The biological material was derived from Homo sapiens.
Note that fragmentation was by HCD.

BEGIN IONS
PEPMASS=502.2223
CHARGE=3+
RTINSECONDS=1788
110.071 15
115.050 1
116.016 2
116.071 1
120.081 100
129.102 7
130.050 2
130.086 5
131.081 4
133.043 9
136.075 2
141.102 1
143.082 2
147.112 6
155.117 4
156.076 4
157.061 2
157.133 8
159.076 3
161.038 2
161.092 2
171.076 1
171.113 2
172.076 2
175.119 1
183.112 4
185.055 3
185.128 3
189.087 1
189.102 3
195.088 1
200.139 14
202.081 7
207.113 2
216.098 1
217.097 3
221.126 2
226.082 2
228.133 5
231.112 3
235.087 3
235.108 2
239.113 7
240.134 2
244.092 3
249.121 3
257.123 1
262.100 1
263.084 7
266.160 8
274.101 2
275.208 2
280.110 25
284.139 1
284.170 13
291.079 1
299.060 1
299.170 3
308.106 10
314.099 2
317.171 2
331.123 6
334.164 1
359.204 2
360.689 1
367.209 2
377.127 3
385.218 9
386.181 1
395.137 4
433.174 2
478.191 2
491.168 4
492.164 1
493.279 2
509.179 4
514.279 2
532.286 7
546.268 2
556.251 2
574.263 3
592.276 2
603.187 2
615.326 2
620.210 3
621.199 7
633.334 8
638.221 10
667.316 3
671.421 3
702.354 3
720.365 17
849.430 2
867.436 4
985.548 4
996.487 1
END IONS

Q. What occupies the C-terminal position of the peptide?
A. That is lysine (K).

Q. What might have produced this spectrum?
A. C(cam)FSNEFSTFTHK
Confidence: near certain, 99%

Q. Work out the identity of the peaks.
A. {"110.071": "imm H", "120.081": "imm F", "129.102": "y1-H2O", "130.086": "y1-NH3", "133.043": "a1", "147.112": "y1", "161.092": "int. ST-CO", "171.076": "int. ST-H2O", "189.087": "int. ST", "202.081": "int. SN", "207.113": "int. FS-CO", "216.098": "int. NE-CO", "217.097": "int. FS-H2O", "221.126": "int. TF-CO", "226.082": "int. NE-H2O", "231.112": "int. TF-H2O", "235.108": "int. FS", "239.113": "int. TH", "244.092": "int. NE", "249.121": "int. TF", "266.160": "y2-H2O", "280.110": "a2", "284.170": "y2", "308.106": "b2", "317.171": "y5++", "331.123": "int. SNE", "360.689": "y6++", "367.209": "y3-H2O", "377.127": "b3-H2O", "385.218": "y3", "386.181": "int. FTH", "395.137": "b3", "478.191": "int. FSNE", "491.168": "b4-H2O", "509.179": "b4", "514.279": "y4-H2O", "532.286": "y4", "615.326": "y5-H2O", "620.210": "b5-H2O", "621.199": "b5-NH3", "633.334": "y5", "638.221": "b5", "702.354": "y6-H2O", "720.365": "y6", "849.430": "y7-H2O", "867.436": "y7"}

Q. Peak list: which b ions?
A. b2, b3, b4 and b5.